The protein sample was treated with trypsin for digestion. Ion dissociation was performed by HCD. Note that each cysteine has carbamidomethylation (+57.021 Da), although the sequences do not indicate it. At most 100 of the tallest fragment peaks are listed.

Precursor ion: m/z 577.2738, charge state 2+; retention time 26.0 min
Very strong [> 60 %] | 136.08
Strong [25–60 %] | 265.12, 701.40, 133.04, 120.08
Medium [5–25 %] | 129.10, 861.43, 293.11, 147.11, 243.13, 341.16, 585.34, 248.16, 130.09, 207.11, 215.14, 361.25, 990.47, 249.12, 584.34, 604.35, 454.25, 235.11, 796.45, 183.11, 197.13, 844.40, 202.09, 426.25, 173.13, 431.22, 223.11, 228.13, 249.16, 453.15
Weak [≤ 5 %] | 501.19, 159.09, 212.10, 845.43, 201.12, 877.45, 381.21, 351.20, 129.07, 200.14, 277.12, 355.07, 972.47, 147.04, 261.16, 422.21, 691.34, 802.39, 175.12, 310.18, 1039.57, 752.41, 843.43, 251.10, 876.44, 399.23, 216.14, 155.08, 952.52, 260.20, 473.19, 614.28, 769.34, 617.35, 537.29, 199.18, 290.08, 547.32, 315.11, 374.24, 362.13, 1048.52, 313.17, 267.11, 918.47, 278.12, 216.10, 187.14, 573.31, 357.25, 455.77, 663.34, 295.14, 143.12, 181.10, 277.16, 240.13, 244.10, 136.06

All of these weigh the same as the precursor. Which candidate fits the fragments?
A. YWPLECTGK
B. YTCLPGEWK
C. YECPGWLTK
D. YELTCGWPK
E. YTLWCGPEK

Best fit: C

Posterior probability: 99%
Matched peaks: {"y1-H2O": 129.10, "y1-NH3": 130.09, "imm C(cam)": 133.04, "imm Y": 136.08, "y1": 147.11, "internal PG": 155.08, "imm W": 159.09, "internal LT-CO": 187.14, "internal LT-H2O": 197.13, "internal LT": 215.14, "y2": 248.16, "a2": 265.12, "internal EC": 290.08, "b2": 293.11, "internal CPG": 315.11, "internal PGW": 341.16, "y6²⁺": 351.20, "y3": 361.25, "y7-H2O²⁺": 422.21, "y7²⁺": 431.22, "b3": 453.15, "internal PGWL": 454.25, "y4": 547.32, "y5": 604.35, "y6": 701.40, "y7-H2O": 843.43, "y7-NH3": 844.40, "y7": 861.43, "y8-H2O": 972.47, "y8": 990.47}